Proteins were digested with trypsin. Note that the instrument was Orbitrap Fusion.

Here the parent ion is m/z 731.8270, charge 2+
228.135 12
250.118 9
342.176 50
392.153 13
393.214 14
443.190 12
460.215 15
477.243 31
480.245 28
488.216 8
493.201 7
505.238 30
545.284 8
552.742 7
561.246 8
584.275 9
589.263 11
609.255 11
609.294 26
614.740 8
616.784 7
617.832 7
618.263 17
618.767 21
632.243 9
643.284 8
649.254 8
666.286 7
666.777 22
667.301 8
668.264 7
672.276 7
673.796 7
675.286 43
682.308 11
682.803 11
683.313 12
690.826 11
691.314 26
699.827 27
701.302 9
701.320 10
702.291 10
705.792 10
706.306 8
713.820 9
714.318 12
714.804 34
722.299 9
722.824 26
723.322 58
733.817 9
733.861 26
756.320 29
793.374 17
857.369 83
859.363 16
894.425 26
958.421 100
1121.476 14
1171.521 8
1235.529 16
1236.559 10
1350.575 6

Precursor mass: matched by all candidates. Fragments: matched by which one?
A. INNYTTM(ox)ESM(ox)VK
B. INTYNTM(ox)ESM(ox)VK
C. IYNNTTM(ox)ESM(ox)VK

Chosen: A (INNYTTM(ox)ESM(ox)VK). Ion matches (b and y): 14 for A, 9 for B and 8 for C.

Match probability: 99%
Ions assigned: 228.135 b2, 342.176 b3, 392.153 NNY internal, 393.214 y3, 477.243 a4, 480.245 y4, 488.216 b4-NH3, 493.201 NNYT internal, 505.238 b4, 552.742 y9-NH3(2+), 561.246 y9(2+), 589.263 b5-NH3, 609.255 y10-H2O(2+), 609.294 y5, 618.263 y10(2+), 618.767 y10(2+) isotope, 643.284 y11-CH4SO(2+), 666.286 y11-H2O(2+), 666.777 y11-NH3(2+), 675.286 y11(2+), 699.827 precursor-CH4SO(2+), 722.824 precursor-H2O(2+), 723.322 precursor-NH3(2+), 756.320 y6, 793.374 y7-CH4SO, 857.369 y7, 894.425 y8-CH4SO, 958.421 y8, 1121.476 y9, 1171.521 y10-CH4SO, 1235.529 y10